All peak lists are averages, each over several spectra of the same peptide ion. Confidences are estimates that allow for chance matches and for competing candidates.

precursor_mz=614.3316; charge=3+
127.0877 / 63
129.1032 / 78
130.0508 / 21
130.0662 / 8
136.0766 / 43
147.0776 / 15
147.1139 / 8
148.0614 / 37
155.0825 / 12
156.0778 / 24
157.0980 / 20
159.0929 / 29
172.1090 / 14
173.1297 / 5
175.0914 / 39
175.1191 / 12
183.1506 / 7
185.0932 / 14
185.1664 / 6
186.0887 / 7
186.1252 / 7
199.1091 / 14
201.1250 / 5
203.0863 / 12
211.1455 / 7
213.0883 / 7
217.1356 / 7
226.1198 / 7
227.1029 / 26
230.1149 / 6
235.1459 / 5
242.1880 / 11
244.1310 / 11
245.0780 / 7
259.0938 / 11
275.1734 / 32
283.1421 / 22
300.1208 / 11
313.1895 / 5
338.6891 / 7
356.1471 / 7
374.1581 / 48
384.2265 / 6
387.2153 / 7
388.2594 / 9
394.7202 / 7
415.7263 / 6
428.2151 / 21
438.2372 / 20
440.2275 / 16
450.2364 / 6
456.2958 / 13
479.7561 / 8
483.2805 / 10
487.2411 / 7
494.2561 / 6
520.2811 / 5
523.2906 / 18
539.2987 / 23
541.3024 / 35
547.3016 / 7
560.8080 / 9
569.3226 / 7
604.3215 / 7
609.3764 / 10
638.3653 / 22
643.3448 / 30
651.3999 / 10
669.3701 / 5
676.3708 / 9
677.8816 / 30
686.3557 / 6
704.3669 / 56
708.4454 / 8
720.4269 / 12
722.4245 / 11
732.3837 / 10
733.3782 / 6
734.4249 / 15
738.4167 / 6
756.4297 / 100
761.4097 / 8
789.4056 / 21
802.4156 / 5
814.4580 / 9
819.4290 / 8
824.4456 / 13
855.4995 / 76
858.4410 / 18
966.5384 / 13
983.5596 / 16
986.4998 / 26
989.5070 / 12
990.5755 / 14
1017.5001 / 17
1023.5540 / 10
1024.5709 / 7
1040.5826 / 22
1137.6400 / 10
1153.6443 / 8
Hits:
1. SPDKIYPGQVLRIPEE, probability 0.99
Modifications: none
Intensity explained: 59%
Bonds covered: 13 of 15
Protein's organism: Escherichia coli
Annotation: 756.4297 (y_6); 855.4995 (y_7); 127.0877 (int(PG-CO)); 704.3669 (b_6); 374.1581 (y_3); 136.0766 (immonium Y); 148.0614 (y_1); 541.3024 (b_5); 643.3448 (y_5); 677.8816 (b_12++); 986.4998 (b_9); 227.1029 (int(PE)); 283.1421 (int(PGQ)); 1040.5826 (y_9); 130.0508 (y_1-H2O); 428.2151 (b_4); 157.0980 (a_2); 858.4410 (b_8); 523.2906 (b_5-H2O); 983.5596 (y_8); 734.4249 (b_13++); 185.0932 (b_2); 199.1091 (int(PE-CO)); 966.5384 (y_8-NH3); 155.0825 (int(PG)); 259.0938 (y_2-H2O); 242.1880 (int(KI)); 244.1310 (int(DK)); 300.1208 (b_3); 483.2805 (y_8-H2O++); 1137.6400 (y_10); 1023.5540 (y_9-NH3); 651.3999 (int(PGQVLR)); 676.3708 (a_6); 560.8080 (y_10-NH3++); 487.2411 (y_4); 356.1471 (y_3-H2O); 1024.5709 (y_9-NH3 iso1); 211.1455 (int(IP)); 183.1506 (int(IP-CO)); 213.0883 (int(PD)); 569.3226 (y_10++); 186.0887 (int(GQ)); 686.3557 (b_6-H2O); 738.4167 (y_6-H2O); 520.2811 (int(DKIY)); 669.3701 (b_12-NH3++)

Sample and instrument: The sample originates from Escherichia coli. The experiment used HCD for fragmentation.